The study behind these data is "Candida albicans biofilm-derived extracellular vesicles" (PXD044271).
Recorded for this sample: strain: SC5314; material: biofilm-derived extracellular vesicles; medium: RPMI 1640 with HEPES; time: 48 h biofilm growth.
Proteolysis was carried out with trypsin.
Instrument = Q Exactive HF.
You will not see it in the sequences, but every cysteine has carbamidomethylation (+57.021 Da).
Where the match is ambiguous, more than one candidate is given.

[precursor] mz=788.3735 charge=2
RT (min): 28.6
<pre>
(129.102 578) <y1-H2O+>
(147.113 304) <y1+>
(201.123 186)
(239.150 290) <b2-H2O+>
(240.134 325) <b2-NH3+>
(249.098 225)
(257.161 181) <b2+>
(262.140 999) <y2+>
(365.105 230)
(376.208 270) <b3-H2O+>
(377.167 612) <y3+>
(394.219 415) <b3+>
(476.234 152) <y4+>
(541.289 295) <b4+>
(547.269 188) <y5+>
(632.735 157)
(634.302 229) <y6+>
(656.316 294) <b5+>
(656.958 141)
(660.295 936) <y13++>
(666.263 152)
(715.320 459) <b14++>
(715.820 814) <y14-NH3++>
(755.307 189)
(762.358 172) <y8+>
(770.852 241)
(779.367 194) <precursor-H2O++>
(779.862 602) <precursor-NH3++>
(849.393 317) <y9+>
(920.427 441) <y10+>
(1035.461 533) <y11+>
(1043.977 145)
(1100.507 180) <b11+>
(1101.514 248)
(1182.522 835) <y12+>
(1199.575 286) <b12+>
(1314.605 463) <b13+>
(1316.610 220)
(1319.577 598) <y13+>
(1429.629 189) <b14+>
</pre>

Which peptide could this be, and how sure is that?
KQHFDASGASAVDDK 99%

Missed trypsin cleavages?
Cleavage was missed after K1, for a total of 1.

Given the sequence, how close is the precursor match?
Theoretical m/z 788.3735; mass error 0.0 ppm.

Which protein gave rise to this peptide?
AAA family ATPase (CDC48, Q59WG3), residues 8 to 22.

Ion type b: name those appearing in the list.
b2, b3, b4, b5, b11, b12, b13 and b14.